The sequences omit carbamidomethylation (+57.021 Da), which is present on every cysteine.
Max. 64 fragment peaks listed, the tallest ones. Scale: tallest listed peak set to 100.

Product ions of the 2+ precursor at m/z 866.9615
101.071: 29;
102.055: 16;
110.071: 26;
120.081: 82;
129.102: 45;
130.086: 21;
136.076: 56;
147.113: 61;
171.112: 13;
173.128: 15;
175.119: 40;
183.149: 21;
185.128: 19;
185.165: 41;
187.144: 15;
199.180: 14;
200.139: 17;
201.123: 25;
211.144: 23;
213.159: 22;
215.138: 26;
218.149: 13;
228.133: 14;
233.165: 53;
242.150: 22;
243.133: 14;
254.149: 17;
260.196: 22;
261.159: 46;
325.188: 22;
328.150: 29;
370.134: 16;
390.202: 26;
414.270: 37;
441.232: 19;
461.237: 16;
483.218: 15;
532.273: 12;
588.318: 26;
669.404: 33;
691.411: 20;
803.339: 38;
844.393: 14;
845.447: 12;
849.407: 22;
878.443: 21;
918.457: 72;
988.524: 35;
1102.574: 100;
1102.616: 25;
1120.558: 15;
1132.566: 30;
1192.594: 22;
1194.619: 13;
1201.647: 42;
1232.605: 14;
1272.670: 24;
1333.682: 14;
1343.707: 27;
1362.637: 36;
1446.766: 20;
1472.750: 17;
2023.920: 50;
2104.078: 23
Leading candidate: FLEAAVNDSNEGLIIK (99%)
PTMs: none; Error: +2.4 ppm; Matched intensity: 37%; Cleavages seen: 8 of 15; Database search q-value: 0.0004; Observed mass: 1731.908 Da; Residues the ladder does not order: F1-L2, D8-I14
Peak annotations:
101.071: 29 [?];
102.055: 16 [E immonium];
110.071: 26 [?];
120.081: 82 [F immonium];
129.102: 45 [y1-H2O];
130.086: 21 [y1-NH3];
136.076: 56 [?];
147.113: 61 [y1];
171.112: 13 [?];
173.128: 15 [?];
175.119: 40 [?];
183.149: 21 [?];
185.128: 19 [?];
185.165: 41 [?];
187.144: 15 [?];
199.180: 14 [?];
200.139: 17 [?];
201.123: 25 [?];
211.144: 23 [?];
213.159: 22 [?];
215.138: 26 [?];
218.149: 13 [?];
228.133: 14 [?];
233.165: 53 [a2];
242.150: 22 [int AAV];
243.133: 14 [?];
254.149: 17 [?];
260.196: 22 [y2];
261.159: 46 [b2];
325.188: 22 [?];
328.150: 29 [?];
370.134: 16 [?];
390.202: 26 [b3];
414.270: 37 [?];
441.232: 19 [?];
461.237: 16 [b4];
483.218: 15 [?];
532.273: 12 [b5];
588.318: 26 [?];
669.404: 33 [?];
691.411: 20 [?];
803.339: 38 [?];
844.393: 14 [?];
845.447: 12 [?];
849.407: 22 [?];
878.443: 21 [?];
918.457: 72 [?];
988.524: 35 [y9];
1102.574: 100 [y10];
1102.616: 25 [?];
1120.558: 15 [?];
1132.566: 30 [?];
1192.594: 22 [?];
1194.619: 13 [?];
1201.647: 42 [y11];
1232.605: 14 [?];
1272.670: 24 [y12];
1333.682: 14 [?];
1343.707: 27 [y13];
1362.637: 36 [?];
1446.766: 20 [?];
1472.750: 17 [y14];
2023.920: 50 [?];
2104.078: 23 [?]

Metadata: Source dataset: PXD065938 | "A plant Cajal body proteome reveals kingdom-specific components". The sample was taken from Nicotiana benthamiana. Sample conditions: material: leaf nuclear fractions and isolated Cajal bodies; extract: fluorescence-activated sorted nuclei and particles, crosslink reversed; method: label-free, Orbitrap Exploris 480, top20 HCD; pooled peak list. For digestion, trypsin was used. Multiply charged fragments may be listed at their singly charged m/z, since the data were charge-deconvoluted.